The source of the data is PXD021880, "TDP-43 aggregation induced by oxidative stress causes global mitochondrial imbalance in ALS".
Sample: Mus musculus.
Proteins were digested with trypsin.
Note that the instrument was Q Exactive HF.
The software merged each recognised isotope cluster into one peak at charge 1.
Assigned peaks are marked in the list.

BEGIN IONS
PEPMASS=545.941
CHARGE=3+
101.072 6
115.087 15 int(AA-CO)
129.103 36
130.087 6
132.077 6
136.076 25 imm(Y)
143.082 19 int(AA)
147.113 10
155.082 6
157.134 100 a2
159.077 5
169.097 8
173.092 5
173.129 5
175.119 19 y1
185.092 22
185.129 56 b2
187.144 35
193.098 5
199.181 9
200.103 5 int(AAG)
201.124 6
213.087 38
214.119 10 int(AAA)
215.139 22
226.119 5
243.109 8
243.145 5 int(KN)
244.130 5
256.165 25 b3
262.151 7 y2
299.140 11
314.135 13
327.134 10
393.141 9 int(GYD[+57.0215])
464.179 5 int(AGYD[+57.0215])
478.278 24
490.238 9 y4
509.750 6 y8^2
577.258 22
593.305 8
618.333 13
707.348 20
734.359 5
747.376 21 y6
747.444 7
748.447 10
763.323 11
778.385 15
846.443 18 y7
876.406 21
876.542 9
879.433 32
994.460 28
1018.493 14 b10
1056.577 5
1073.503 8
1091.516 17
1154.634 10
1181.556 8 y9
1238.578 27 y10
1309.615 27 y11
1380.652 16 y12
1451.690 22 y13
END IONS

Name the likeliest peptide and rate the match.
ALAAAGYD[+57.0215]VEKNNSR
Certainty: fairly confident, 90%

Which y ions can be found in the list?
y1, y2, y4, y6, y7, y8, y9, y10, y11, y12 and y13.

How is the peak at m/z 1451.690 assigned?
m/z 1451.690, ion y13, the last 13 residues (AAAGYDVEKNNSR), charge 1+.